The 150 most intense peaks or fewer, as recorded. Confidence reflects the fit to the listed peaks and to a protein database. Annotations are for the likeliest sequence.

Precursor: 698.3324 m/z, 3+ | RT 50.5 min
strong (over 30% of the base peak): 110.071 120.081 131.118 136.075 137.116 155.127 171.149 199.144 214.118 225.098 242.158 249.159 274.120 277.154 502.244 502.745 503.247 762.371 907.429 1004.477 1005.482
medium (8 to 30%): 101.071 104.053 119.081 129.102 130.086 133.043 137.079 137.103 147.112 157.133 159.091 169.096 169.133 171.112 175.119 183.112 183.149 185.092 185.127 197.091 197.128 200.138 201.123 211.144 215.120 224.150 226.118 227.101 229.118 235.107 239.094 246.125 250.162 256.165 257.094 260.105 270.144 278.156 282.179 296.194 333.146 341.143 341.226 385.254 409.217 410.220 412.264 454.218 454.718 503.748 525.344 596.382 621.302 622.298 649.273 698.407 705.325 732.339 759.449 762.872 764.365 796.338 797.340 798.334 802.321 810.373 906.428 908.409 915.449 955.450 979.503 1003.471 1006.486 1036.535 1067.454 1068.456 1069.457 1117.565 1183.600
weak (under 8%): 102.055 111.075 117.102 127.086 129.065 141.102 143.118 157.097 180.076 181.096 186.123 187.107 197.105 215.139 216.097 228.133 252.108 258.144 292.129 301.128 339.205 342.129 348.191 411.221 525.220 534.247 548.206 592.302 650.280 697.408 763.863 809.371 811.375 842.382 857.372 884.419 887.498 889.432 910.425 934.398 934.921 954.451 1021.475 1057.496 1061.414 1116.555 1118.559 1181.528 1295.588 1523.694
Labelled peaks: 155.127 y1, 242.158 y2, 341.226 y3, 412.264 y4, 525.344 y5, 596.382 y6, 759.449 y7, 887.498 y8, 910.425 y15++, 274.120 b2, 798.334 b6, 137.116 y1-H2O, 224.150 y2-H2O, 246.125 a2, 256.165 int(ALA), 258.144 int(AVS), 348.191 int(YAL), 525.220 int(SWNH), 101.071 imm Q, 104.053 imm M, 110.071 imm H, 133.043 imm C(cam), 136.075 imm Y, 159.091 imm W, 111.075 imm H 13C, 137.079 imm Y 13C
ID: LC[+57.0215]SWNHYNMQYALAVSK[+8.0142] (confident)
Mods: carbamidomethylation on C2 and a heavy SILAC label on K17
Formula: C87[13C]6H137N23[15N]2O26S2
Theoretical neutral mass: 2091.9750 Da
Precursor error: +0.2 ppm
Intensity explained: 26%
Backbone bonds with an ion: 10 of 16
From protein: Periodic tryptophan protein 2 homolog (PWP2, Q15269)
Position in protein: 862-878
Species: Homo sapiens
Measured neutral mass: 2091.975 Da
Residues whose order the peaks leave open: L1-C2, S3-H6, Y7-M9

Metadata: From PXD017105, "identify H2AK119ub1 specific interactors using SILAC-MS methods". Species: Homo sapiens. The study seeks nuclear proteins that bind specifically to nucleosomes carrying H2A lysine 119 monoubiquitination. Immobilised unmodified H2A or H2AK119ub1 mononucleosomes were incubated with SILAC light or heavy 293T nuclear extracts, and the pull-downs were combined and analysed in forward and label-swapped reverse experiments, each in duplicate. Conditions of this sample: strain: HEK293T; material: nuclear extract pull-down; extract: mononucleosome pull-down, in-gel digest; bait: H2AK119ub1 mononucleosome and unmodified H2A mononucleosome mixed. Digestion of the proteins employed trypsin. The peptide ions were fragmented by HCD; the mass spectrometer was Q Exactive.